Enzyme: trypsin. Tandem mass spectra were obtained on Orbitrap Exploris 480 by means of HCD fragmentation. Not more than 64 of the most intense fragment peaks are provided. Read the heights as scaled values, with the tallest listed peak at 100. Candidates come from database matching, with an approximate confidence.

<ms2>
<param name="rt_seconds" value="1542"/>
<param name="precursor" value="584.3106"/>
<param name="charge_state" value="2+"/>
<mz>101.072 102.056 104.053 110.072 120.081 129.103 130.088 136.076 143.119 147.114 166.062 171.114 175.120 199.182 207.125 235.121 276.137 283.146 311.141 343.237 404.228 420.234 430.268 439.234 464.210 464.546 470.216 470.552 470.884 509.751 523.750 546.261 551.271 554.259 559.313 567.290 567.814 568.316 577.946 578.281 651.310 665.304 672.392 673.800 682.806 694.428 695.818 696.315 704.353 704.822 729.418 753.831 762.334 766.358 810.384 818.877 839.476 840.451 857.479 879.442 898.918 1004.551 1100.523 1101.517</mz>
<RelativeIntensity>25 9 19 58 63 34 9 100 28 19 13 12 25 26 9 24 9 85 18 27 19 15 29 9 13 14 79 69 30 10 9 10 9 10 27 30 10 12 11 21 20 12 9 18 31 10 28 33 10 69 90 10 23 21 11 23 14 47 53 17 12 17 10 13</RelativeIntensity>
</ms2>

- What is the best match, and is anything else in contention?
  - YFQGIESPVK (firm, 99%)

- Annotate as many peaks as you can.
  Imm-Q = 101.072; Imm-E = 102.056; Imm-F = 120.081; y1-H2O+ = 129.103; y1-NH3+ = 130.088; Imm-Y = 136.076; y1+ = 147.114; a2+ = 283.146; b2+ = 311.141; y3+ = 343.237; y8-H2O++ = 420.234; y4+ = 430.268; y5+ = 559.313; y6+ = 672.392; y7+ = 729.418; y8-H2O+ = 839.476; y8-NH3+ = 840.451; y8+ = 857.479; y9+ = 1004.551

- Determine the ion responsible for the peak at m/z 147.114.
  The peak at m/z 147.114 comes from y1+, that is, the last residue (K), charge 1+.

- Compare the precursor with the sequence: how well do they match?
  Computed m/z 584.3059, giving +8.1 ppm error.

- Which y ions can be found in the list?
  y1, y3, y4, y5, y6, y7, y8 and y9.